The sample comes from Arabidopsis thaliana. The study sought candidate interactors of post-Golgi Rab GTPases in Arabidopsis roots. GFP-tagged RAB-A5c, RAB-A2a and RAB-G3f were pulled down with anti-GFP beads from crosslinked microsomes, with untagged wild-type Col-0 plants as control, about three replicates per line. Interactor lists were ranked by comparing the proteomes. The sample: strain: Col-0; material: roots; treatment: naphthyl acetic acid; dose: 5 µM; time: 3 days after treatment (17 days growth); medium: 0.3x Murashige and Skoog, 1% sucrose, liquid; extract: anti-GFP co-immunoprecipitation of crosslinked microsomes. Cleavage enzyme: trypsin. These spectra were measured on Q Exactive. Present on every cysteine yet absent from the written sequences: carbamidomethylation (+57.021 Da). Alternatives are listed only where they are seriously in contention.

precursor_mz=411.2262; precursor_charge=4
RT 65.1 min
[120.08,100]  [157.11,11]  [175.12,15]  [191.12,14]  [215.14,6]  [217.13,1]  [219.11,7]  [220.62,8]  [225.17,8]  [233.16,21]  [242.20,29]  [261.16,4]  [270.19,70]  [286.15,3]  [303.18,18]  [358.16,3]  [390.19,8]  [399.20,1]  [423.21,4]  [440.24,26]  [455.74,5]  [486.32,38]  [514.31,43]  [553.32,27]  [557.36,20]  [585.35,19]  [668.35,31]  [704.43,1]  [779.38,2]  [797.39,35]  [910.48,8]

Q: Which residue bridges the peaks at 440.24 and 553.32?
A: Between the peaks lies a gap of 113.08, matching leucine or isoleucine (L/I), for which the residue mass is 113.08.

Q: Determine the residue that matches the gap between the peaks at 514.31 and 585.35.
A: Difference 71.04, in line with alanine (A) (residue mass 71.04).

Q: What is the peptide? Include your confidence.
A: RIPFAFLEDIHQR
Match confidence: firm, 99%
Could also be: none found

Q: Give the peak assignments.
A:
y1 +R 175.12
y2 +Q 303.18
y3 +H 440.24
y3++ 220.62
y4 +I 553.32
y5 +D 668.35
y6 +E 797.39
y6++ 399.20
y7 +L 910.48
y7++ 455.74
b2 +RI 270.19
b4 +PF 514.31
b5 +A 585.35
y1-H2O 157.11
y2-NH3 286.15
y3-NH3 423.21
y6-H2O 779.38
y6-H2O++ 390.19
a2 242.20
a4 486.32
a5 557.36
internal FA-CO 191.12
internal FA 219.11
internal FL-CO 233.16
internal FL 261.16
immonium F 120.08